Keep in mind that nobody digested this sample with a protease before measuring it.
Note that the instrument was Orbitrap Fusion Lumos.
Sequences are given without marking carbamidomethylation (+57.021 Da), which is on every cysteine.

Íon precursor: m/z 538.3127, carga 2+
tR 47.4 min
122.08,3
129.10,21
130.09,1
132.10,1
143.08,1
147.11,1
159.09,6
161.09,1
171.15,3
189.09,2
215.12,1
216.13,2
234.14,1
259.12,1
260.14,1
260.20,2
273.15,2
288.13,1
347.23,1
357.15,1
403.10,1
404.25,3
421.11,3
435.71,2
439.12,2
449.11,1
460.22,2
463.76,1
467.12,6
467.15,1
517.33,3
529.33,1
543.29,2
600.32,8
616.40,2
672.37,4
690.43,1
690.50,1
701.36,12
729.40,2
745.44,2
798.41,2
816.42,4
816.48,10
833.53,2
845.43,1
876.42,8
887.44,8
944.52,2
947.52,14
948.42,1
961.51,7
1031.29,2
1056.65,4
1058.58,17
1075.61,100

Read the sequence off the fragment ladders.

For precursor m/z 538.3127 and charge 2+: neutral mass 1074.611 Da.

y ions in order from the C-terminus, measured from water plus a proton (19.018):
y1 132.10: +113.08 = L/I
y2 260.20: +128.10 = K
y3 347.23: +87.03 = S
y4 404.25: +57.02 = G
y5 517.33: +113.08 = L/I
y6 616.40: +99.07 = V
y7 745.44: +129.04 = E
y8 816.48: +71.04 = A
y9 947.52: +131.04 = M
Intact peptide (MH+) less the final y ion: 128.10 = K

Stepping through the b ions from the N-terminus, beginning from a proton (1.007):
b2 260.14: +259.13 = a gap (could be K + M, in either order)
b4 460.22: +200.08 = a gap (could be A + E, in either order)
b6 672.37: +212.15 = a gap (could be L/I + V, in either order)
b7 729.40: +57.03 = G
b8 816.42: +87.02 = S
b9 944.52: +128.10 = K
(MH+ - H2O) less the final b ion: 113.09 = L/I

The matching peptide is KMAEVIGSKL; 1074.611 Da is its calculated mass. The masses do not tell L from I, so that choice is not read from the ladders.

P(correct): 99%
Interpreted peaks: [(132.10, "y(1)"), (260.14, "b(2)"), (260.20, "y(2)"), (347.23, "y(3)"), (404.25, "y(4)"), (460.22, "b(4)"), (463.76, "b(9)-H2O²⁺"), (517.33, "y(5)"), (616.40, "y(6)"), (672.37, "b(6)"), (729.40, "b(7)"), (745.44, "y(7)"), (798.41, "b(8)-H2O"), (816.42, "b(8)"), (816.48, "y(8)"), (944.52, "b(9)"), (947.52, "y(9)")]